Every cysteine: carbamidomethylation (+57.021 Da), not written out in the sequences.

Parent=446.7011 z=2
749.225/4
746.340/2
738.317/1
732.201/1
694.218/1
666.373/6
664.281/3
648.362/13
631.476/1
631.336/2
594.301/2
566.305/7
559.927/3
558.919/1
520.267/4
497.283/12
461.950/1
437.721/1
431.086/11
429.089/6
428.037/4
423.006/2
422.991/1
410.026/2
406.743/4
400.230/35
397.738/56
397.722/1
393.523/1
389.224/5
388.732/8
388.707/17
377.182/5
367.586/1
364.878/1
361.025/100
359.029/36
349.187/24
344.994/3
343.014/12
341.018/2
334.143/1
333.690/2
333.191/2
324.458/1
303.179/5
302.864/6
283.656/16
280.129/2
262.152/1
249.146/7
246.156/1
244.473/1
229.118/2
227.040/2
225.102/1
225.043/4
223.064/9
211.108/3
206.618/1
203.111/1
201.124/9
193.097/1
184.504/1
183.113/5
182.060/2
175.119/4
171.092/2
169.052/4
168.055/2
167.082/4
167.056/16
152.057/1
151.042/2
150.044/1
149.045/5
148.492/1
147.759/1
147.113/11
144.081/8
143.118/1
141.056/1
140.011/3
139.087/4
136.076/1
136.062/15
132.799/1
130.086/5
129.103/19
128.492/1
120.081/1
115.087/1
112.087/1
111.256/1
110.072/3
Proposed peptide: EVS[Phospho]PPGAR
Certainty: 99%
Formula: C34H58N11O15P; Error: +2.8 ppm; Share of listed intensity explained: 18%; Bond coverage: 6 of 7; Organism: Homo sapiens; Neutral mass: 891.388 Da; Order not fixed by the main ion series: E1-V2
Assigned peaks: {"Imm-R-NH3": 112.09, "y1": 175.12, "a2": 201.12, "b2-H2O": 211.11, "b2": 229.12, "y2": 246.16, "y5^2": 249.15, "y6-H3PO4^2": 283.66, "y3": 303.18, "y7-H3PO4^2": 333.19, "y4": 400.23, "y5": 497.28, "y6-H3PO4": 566.31, "y6": 664.28}

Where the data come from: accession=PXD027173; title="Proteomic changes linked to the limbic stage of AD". The sample is from Homo sapiens. Postmortem brain regions affected in the limbic stage of Alzheimer's disease (Braak III-IV) were compared with control brains by global proteomics, acetylation stoichiometry and phosphoproteomics. The regions are total hippocampus, CA1, entorhinal cortex and perirhinal cortex. Only 7 runs are deposited here, all from Alzheimer's disease tissue, mostly phosphoproteome runs. Sample details: material: brain tissue, entorhinal cortex; clinical group: Alzheimer's disease (Braak stage III-IV); extract: Fe(III)-IMAC phosphopeptide enrichment. Proteolysis: trypsin. For these measurements the instrument was Q Exactive HF and fragmentation was done by HCD.